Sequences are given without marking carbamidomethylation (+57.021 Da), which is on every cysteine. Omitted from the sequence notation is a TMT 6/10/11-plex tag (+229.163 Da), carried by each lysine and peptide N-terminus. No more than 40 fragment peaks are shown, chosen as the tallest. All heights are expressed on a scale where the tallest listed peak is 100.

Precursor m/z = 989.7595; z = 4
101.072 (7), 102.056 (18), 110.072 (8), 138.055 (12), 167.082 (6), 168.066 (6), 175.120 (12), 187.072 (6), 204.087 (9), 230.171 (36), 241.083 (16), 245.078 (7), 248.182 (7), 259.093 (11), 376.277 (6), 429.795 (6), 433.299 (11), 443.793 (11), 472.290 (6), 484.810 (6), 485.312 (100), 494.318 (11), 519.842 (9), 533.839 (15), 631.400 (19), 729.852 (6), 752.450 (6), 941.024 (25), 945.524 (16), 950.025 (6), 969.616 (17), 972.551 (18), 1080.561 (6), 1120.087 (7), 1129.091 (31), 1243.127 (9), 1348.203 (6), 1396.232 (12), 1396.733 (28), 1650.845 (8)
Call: AKVET[+79.9663]PPLSAS[+79.9663]PPQQRPPGPGTGDSAQTLPSLR (0.75) / AKVET[+79.9663]PPLS[+79.9663]ASPPQQRPPGPGTGDSAQTLPSLR (0.15)
Too few site-determining ions to place the modification firmly.
Protein: TSC22 domain family protein 4 (Tsc22d4, Q9EQN3); Location: 179-211; Species: Mus musculus; Observed mass: 3955.009 Da
Assigned peaks for the first candidate: b5-H3PO4(2+) 485.312 | intact tag 230.171 | y22(2+) 1129.091 | y28-H3PO4(2+) iso1 1396.733 | imm(E) 102.056 | y9 972.551 | b5-H3PO4 969.616 | b6-H3PO4(2+) 533.839 | y1 175.120 | y28-H3PO4(2+) 1396.232 | b4(2+) 443.793 | y17 1650.845 | y22-H2O(2+) 1120.087 | imm(Q) 101.072 | y4 472.290 | y21(2+) 1080.561

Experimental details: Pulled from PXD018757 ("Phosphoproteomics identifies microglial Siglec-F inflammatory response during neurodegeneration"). The specimen is from Mus musculus. Sample details: method: TMT labelled, phosphopeptide enrichment, LC-MS/MS. Proteolysis was carried out with trypsin. How were the ions fragmented? By HCD.